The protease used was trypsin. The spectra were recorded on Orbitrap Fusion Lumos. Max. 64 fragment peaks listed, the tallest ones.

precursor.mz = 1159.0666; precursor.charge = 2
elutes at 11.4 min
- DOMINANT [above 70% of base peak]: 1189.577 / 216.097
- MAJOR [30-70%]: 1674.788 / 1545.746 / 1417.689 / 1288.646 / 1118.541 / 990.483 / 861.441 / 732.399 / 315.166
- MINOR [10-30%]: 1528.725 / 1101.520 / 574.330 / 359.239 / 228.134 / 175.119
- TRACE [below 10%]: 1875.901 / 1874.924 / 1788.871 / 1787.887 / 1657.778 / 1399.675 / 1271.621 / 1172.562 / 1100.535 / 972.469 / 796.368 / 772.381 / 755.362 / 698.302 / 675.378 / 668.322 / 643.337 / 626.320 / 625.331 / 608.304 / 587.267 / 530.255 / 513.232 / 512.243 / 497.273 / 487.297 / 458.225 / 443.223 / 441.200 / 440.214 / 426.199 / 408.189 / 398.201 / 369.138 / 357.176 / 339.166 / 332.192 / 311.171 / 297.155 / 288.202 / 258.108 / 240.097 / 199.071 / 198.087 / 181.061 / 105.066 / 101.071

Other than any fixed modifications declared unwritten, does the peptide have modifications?
No, none to report.

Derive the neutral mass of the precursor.
Computed: 2316.119 Da. Method: (m/z − 1.00728) × 2.

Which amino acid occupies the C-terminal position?
Arginine [R].

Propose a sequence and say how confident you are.
SQVQSLEQEVAQEEGTSQALR
Conf.: 0.99

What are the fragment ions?
175.119 y1 +R | 288.202 y2 +L | 359.239 y3 +A | 487.297 y4 +Q | 574.330 y5 +S | 675.378 y6 +T | 732.399 y7 +G | 861.441 y8 +E | 990.483 y9 +E | 1118.541 y10 +Q | 1189.577 y11 +A | 1288.646 y12 +V | 1417.689 y13 +E | 1545.746 y14 +Q | 1674.788 y15 +E | 1787.887 y16 +L | 216.097 b2 +SQ | 315.166 b3 +V | 443.223 b4 +Q | 530.255 b5 +S | 643.337 b6 +L | 772.381 b7 +E | 972.469 y9-H2O | 1100.535 y10-H2O | 1101.520 y10-NH3 | 1172.562 y11-NH3 | 1271.621 y12-NH3 | 1399.675 y13-H2O | 1528.725 y14-NH3 | 198.087 b2-H2O | 199.071 b2-NH3 | 297.155 b3-H2O | 426.199 b4-NH3 | 512.243 b5-H2O | 513.232 b5-NH3 | 625.331 b6-H2O | 755.362 b7-NH3 | 228.134 internal QV | 240.097 internal EQ-H2O | 258.108 internal EQ | 339.166 internal QEV-H2O | 357.176 internal QEV | 458.225 internal QSLE | 101.071 immonium Q

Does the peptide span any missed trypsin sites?
No, none.

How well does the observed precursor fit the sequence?
Since the calculated m/z is 1159.0669, the error works out to -0.3 ppm.